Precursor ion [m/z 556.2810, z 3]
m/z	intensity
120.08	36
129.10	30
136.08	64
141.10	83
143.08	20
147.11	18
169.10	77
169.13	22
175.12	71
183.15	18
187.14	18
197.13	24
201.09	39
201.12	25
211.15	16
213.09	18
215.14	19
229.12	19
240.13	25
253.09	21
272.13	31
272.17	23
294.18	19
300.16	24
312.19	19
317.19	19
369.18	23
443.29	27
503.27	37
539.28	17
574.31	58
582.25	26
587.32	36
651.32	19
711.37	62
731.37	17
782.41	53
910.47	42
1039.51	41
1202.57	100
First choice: GELQTIGATTLDEYR
Reliability: 60%
Also possible: anything else, 40%
Ions assigned:
m/z 175.12: y1
m/z 582.25: y4
m/z 300.16: b3
m/z 136.08: Y immonium

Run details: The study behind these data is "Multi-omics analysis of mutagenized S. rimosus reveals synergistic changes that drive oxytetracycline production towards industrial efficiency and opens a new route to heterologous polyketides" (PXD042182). Organism(s): Streptomyces rimosus subsp. rimosus. The sample: material: cells. Digest: trypsin. The instrument used was Q Exactive HF. Multiply charged fragments may be listed at their singly charged m/z, since the data were charge-deconvoluted.